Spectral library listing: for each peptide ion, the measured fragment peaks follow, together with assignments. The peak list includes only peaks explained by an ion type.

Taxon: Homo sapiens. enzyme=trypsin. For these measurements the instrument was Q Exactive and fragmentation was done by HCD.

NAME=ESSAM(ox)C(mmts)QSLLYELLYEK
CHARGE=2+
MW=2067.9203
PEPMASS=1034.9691
mz,relative abundance,Annotation
147.112,0.135,y1
199.071,0.079,b2-H2O
219.080,0.089,internal AM(ox)
258.145,0.373,y2-H2O
276.155,0.188,y2
286.103,0.349,b3-H2O
293.110,0.257,internal YE
357.140,0.777,b4-H2O
406.197,0.153,internal LYE
425.098,0.306,internal M(ox)C(mmts)Q
439.220,1.000,y3
504.174,0.438,b5-H2O
519.281,0.191,internal LLYE
522.185,0.100,b5
552.301,0.593,y4
665.389,0.558,y5
794.428,0.425,y6
957.493,0.648,y7
1070.574,0.359,y8
1071.587,0.391,y8 13C
1183.661,0.387,y9
1270.684,0.550,y10
1398.737,0.161,y11
1547.746,0.382,y12
1548.759,0.546,y12 13C
Assignment confidence: confident, 99%

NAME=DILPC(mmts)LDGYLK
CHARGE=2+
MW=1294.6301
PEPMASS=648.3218
mz,relative abundance,Annotation
129.102,0.082,y1-H2O
130.087,0.019,y1-NH3
136.075,0.058,immonium Y
147.112,0.096,y1
201.123,1.000,a2
211.145,0.023,internal LP
219.060,0.034,internal PC(mmts)-CO
229.118,0.764,b2
247.057,0.076,internal PC(mmts)
336.121,0.029,internal DGY
342.203,0.030,b3
360.140,0.027,internal LPC(mmts)
475.165,0.085,internal PC(mmts)LD
477.723,0.342,y8 2+
480.281,0.137,y4
534.259,0.025,y9 2+
595.305,0.073,y5
695.252,0.064,internal PC(mmts)LDGY
708.394,0.118,y6
857.390,0.169,y7
954.440,0.632,y8
1067.515,0.073,y9
Assignment confidence: confident, 99%